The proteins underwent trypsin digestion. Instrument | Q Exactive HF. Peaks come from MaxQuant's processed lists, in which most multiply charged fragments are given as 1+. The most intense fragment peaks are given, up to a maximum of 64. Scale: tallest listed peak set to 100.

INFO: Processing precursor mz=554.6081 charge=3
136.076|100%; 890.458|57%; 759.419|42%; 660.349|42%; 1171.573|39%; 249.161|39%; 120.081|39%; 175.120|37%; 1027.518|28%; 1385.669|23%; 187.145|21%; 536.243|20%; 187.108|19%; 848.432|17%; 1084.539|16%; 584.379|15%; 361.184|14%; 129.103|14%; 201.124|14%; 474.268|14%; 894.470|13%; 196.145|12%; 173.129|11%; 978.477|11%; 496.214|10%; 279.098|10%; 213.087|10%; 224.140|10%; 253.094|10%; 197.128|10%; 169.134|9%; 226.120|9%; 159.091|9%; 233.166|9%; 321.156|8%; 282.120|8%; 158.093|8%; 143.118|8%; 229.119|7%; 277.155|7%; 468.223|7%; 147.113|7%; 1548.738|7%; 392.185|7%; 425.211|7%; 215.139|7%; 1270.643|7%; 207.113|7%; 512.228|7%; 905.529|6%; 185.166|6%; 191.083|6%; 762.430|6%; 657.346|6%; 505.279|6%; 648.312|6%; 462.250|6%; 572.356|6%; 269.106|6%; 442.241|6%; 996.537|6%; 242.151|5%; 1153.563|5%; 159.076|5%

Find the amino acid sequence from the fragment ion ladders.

Taking the precursor at m/z 554.6081 with its charge of 3+, we get a neutral mass of 1660.802 Da.

y series, C-terminal end first, starting from the mass of water plus a proton (19.018):
y1 175.120: +156.102 = R
y? 361.184: +186.064 = perhaps W, or A + D, or E + G (order unknown)
y? 474.268: +113.084 = L/I
y? 660.349: +186.081 = W
y? 759.419: +99.070 = V
y? 890.458: +131.039 = M
y? 1027.518: +137.060 = H
y? 1084.539: +57.021 = G
y? 1171.573: +87.034 = S
y? 1270.643: +99.070 = V
y? 1385.669: +115.026 = D
y? 1548.738: +163.069 = Y
Mass difference, last y ion to MH+: 113.07 = L/I

Series: b; read from: N-terminus; start: a proton (1.007):
b2 277.155: +276.148 = perhaps L/I + Y (order unknown)
b3 392.185: +115.030 = D

These singly charged ions give only part of the sequence: LYDVSGHMVWL<gap 186.064>R. Read L as L or I.

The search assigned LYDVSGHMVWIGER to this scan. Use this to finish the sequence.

The gap of 186.064 is GE, calculated 186.064.
Calculated mass 1660.803 Da; observed 1660.802 Da.

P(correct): 99%
Identified fragments:
136.08	immonium Y
890.46	y7
759.42	y6
660.35	y5
1171.57	y10
249.16	a2
175.12	y1
1027.52	y8
1385.67	y12
187.11	internal VS
1084.54	y9
361.18	y3
474.27	y4
279.10	internal YD
159.09	immonium W
282.12	internal SGH
158.09	y1-NH3
277.16	b2
1548.74	y13
392.19	b3
1270.64	y11
269.11	internal HM
1153.56	y10-H2O